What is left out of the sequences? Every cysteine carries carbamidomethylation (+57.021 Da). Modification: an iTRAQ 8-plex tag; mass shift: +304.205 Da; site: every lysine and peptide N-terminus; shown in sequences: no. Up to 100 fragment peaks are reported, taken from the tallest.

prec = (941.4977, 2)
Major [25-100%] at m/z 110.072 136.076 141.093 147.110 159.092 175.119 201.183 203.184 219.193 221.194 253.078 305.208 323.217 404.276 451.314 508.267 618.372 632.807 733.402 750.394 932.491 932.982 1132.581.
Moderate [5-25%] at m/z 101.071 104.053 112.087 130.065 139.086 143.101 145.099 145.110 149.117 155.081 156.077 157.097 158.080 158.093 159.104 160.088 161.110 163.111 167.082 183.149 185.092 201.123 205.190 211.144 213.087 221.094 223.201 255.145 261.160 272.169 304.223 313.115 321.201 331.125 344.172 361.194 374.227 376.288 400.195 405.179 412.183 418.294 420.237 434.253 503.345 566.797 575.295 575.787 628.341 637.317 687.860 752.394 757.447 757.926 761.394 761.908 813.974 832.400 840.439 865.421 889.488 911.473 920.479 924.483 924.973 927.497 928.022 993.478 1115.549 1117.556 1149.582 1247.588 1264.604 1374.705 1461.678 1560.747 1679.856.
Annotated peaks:
- 175.12: y1 +R
- 361.19: y2 +W
- 508.27: y3 +F
- 637.32: y4 +E
- 750.39: y5 +L
- 865.42: y6 +D
- 993.48: y7 +Q
- 1149.58: y8 +R
- 575.30: y8++
- 1264.60: y9 +D
- 632.81: y9++
- 404.28: b1 +V
- 503.35: b2 +V
- 618.37: b3 +D
- 733.40: b4 +D
- 889.49: b5 +R
- 1132.58: b7 +QD
- 566.80: b7++
- 1374.71: b9 +LE
- 687.86: b9++
- 761.39: b10++ +F
- 158.09: y1-NH3
- 344.17: y2-NH3
- 1247.59: y9-NH3
- 1461.68: y11-NH3
- 1115.55: b7-NH3
- 752.39: b10-H2O++
- 376.29: a1
- 932.49: precursor-H2O++
- 932.98: precursor-NH3++
- 400.20: int(DRQ)
- 101.07: immonium Q
- 112.09: immonium R-NH3
- 159.09: immonium W
Best match: VVDDRQDLEFWR (99%)
Elemental formula: C77[13C]7H128N23[15N]O25; Theoretical neutral mass: 1880.9688 Da; Intensity explained: 42%; Bond coverage: 11 of 11; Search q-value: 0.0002; Residues whose order the peaks leave open: none

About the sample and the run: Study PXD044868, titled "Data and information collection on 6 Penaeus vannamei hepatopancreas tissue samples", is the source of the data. This one is from Penaeus vannamei. Sample details: material: hepatopancreas; treatment: white spot syndrome virus infection; time: 12 h post infection. Digestion was done with trypsin. MS used: Q Exactive HF.